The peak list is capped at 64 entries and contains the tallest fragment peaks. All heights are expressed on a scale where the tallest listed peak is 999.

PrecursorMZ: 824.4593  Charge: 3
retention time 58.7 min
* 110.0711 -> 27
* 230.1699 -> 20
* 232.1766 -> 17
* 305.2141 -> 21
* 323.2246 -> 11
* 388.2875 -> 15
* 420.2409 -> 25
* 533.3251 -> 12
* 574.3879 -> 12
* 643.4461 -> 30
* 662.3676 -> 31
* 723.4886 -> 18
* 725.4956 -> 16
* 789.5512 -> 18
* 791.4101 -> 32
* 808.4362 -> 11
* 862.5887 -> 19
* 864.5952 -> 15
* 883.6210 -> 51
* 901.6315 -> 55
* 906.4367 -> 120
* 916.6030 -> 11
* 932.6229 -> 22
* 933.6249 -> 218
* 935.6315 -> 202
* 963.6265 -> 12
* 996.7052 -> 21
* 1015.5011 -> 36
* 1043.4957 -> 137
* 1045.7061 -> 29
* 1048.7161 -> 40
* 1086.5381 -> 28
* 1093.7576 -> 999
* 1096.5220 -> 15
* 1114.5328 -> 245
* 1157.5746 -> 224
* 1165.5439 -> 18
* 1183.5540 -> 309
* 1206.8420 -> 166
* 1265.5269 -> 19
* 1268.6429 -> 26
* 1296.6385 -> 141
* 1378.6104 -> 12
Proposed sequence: [TMTpro]-DLEEDHAC[Trioxidation]IPIK[TMTpro]K[TMTpro] (90%)
PTMs: a TMTpro tag on the N-terminus, trioxidation on C8, a TMTpro tag on K12 and a TMTpro tag on K13; Elemental formula: C89[13C]21H182N20[15N]6O34S; Monoisotopic mass: 2470.3559 Da; Mass error: +0.1 ppm; Share of listed intensity explained: 58%; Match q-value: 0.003; Observed mass: 2470.356 Da
Fragment ions:
110.07 → immonium H
305.21 → intact tag
420.24 → b1
533.33 → b2
643.45 → int PIK[TMTpro]
662.37 → b3
791.41 → b4
883.62 → y2
906.44 → b5
996.71 → y3
1015.50 → a6
1043.50 → b6
1086.54 → a7
1093.76 → y4
1096.52 → b7-18
1114.53 → b7
1206.84 → y5
1265.53 → b8
1378.61 → b9

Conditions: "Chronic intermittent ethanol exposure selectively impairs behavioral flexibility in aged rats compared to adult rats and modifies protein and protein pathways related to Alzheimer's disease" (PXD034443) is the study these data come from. The sample is from Rattus norvegicus. Sample details: material: hippocampus; time: aged (70 weeks old at start); tmt mix: ethanol gavage and water gavage rats; fraction: 20. The enzyme used for digestion was trypsin. MS used: Q Exactive HF.